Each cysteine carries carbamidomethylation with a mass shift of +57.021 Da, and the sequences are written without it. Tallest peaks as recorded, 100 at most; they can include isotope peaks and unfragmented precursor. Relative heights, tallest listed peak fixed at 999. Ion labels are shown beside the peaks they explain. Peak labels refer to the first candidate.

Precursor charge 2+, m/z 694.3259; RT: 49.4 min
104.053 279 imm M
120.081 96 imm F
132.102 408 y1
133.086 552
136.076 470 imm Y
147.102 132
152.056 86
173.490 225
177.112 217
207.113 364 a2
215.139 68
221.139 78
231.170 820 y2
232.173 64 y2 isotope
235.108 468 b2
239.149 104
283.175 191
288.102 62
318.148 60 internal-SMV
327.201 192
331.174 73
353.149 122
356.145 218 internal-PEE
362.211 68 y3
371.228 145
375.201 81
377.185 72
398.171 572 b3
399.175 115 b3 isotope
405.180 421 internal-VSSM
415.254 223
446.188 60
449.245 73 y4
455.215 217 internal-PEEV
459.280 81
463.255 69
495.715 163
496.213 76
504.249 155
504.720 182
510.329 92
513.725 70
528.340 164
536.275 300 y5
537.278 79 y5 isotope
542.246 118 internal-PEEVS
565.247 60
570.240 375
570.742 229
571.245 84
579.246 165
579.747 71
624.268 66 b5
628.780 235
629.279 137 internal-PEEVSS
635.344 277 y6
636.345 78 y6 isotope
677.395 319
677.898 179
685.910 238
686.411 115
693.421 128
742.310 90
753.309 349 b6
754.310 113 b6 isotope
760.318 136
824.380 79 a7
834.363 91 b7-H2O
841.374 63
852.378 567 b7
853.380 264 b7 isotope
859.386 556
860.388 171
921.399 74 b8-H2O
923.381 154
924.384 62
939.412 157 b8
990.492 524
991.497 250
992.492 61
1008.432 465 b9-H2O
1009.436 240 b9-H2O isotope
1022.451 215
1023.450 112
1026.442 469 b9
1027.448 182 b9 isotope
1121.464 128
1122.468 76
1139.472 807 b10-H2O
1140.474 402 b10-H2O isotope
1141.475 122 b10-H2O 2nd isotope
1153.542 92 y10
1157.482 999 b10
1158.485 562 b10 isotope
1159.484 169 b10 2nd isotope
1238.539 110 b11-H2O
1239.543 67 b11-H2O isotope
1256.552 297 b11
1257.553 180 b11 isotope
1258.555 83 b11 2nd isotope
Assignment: SFYPEEVSSMVL
Assignment confidence: 0.99
Mods: none
Molecular formula: C63H94N12O21S
Calculated mass: 1386.6377 Da
Precursor error: -0.3 ppm
Bonds covered: 9 of 11
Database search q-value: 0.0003
Measured neutral mass: 1386.637 Da
Cleavage: one end was not made by the enzyme

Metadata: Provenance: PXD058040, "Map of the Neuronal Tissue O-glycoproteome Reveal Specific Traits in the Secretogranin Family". This one is from Homo sapiens. Experimental condition: strain: SH-SY5Y; material: conditioned culture medium (secretome); genotype: wild type; medium: serum-free RPMI. Protease for the digest: trypsin. Fragmentation: HCD; instrument: Orbitrap Fusion.